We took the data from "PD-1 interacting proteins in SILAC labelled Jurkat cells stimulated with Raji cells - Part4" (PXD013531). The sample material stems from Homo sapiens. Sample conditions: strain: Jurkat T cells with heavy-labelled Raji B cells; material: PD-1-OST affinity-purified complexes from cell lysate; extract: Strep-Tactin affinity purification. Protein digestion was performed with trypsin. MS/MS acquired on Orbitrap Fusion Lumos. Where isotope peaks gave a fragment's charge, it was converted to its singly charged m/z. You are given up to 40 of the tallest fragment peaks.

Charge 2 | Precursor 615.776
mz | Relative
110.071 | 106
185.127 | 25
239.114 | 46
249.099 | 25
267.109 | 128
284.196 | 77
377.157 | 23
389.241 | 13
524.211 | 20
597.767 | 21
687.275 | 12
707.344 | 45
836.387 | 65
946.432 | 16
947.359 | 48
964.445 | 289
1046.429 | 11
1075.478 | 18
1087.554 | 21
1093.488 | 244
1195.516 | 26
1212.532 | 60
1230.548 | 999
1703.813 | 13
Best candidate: HEQEYMEVR[Label:13C(6)15N(4)]
Estimated probability: 99%
PTMs: a heavy SILAC label on R9
Monoisotopic mass: 1229.5374 Da
Share of listed intensity explained: 93%
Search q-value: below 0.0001
Species: Homo sapiens
Measured neutral mass: 1229.537 Da
Ions assigned:
- y1 +R[Label:13C(6)15N(4)], 185.127
- y2 +V, 284.196
- y5 +YME, 707.344
- y6 +E, 836.387
- y7 +Q, 964.445
- y8 +E, 1093.488
- b2 +HE, 267.109
- b4 +QE, 524.211
- b5 +Y, 687.275
- b7 +ME, 947.359
- b8 +V, 1046.429
- y7-H2O, 946.432
- y8-H2O, 1075.478
- b2-H2O, 249.099
- b3-H2O, 377.157
- a2, 239.114
- parent, 1230.548
- Imm-H, 110.071